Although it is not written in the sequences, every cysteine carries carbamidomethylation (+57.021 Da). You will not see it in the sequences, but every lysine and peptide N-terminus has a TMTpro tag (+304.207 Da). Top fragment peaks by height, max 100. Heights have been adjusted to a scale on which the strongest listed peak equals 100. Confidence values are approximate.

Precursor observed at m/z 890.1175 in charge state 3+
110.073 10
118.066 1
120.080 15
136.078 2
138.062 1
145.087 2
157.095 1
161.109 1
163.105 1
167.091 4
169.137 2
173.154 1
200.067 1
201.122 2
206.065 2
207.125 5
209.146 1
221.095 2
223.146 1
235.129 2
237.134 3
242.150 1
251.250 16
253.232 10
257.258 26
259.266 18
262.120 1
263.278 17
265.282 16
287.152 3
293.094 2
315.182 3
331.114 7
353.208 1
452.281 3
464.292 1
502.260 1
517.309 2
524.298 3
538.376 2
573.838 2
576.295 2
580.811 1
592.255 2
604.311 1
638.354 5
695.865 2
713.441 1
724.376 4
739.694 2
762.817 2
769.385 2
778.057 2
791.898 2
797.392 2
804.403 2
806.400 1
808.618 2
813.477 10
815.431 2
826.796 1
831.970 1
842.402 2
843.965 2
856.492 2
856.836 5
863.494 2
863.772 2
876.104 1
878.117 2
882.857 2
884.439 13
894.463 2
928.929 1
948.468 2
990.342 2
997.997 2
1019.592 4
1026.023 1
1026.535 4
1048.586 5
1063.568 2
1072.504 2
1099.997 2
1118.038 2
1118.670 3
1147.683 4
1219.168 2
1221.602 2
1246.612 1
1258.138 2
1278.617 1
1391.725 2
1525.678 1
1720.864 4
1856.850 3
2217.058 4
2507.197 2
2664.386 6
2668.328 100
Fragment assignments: y4 = 517.309, y8 = 948.468, y10 +CL = 1221.602, y11 +G = 1278.617, y19 = 2217.058, y19+++ = 739.694, b1 +F = 452.281, b4 +IFT = 813.477, b6++ +PH = 524.298, b7++ +V = 573.838, b8++ +E = 638.354, b9++ +D = 695.865, b10++ +G = 724.376, b11++ +C = 804.403, b12 +L = 1720.864, b17-H2O++ = 1118.038, p-NH3+++ = 884.439, p = 2668.328, imm. H = 110.073, imm. F = 120.080
Leading candidate: FIFTPHVEDGCLSENTTLQR
Estimated probability: 99%
Chemical formula: C111[13C]7H183N29[15N]2O37S; Error: +0.7 ppm; Explained intensity: 42%; Bonds covered: 10 of 19; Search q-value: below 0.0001; Precursor neutral mass: 2667.331 Da

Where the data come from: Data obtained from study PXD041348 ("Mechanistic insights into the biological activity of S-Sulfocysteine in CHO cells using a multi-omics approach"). The specimen is from Cricetulus griseus. Sample conditions: run type: fraction series; strain: CHO-K1 GS; material: cells; extract: tryptic peptides, high pH reversed-phase fraction; fraction: fraction 3. Digestion of the proteins employed trypsin. Spectra from timsTOF Pro.